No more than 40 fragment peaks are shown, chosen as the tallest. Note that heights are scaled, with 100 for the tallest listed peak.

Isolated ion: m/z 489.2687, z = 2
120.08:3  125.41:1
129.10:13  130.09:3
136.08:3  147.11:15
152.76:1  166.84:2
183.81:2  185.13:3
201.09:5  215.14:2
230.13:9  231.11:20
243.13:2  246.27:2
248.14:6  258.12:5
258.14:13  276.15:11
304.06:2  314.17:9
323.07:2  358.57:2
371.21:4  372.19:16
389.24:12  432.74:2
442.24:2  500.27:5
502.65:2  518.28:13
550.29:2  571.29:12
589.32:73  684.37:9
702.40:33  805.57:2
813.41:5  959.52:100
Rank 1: QFLAELEK (0.99)
Mods: none | Chemical formula: C45H72N10O14 | Precursor mass error: -0.1 ppm | Share of listed intensity explained: 64% | Backbone bonds with an ion: 6 of 7 | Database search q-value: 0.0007 | Stretches of unproven order: Q1-F2
Ion assignments:
120.08 immonium F
129.10 y1-H2O
130.09 y1-NH3
147.11 y1
185.13 internal LA
201.09 internal AE
215.14 internal EL-CO
243.13 internal EL
248.14 a2
258.12 b2-H2O
258.14 y2-H2O
276.15 y2
314.17 internal LAE
371.21 b3-H2O
372.19 b3-NH3
389.24 y3
442.24 b4-H2O
500.27 y4-H2O
518.28 y4
571.29 b5-H2O
589.32 y5
684.37 b6-H2O
702.40 y6
813.41 b7-H2O

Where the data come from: The sample derives from Arabidopsis thaliana. Conditions of this sample: strain: Col-0; extract: anti-YFP co-immunoprecipitate. The digesting enzyme was trypsin. What were the spectra measured on? Q Exactive. Fragment m/z values are singly charged equivalents where a charge could be assigned, and as recorded otherwise.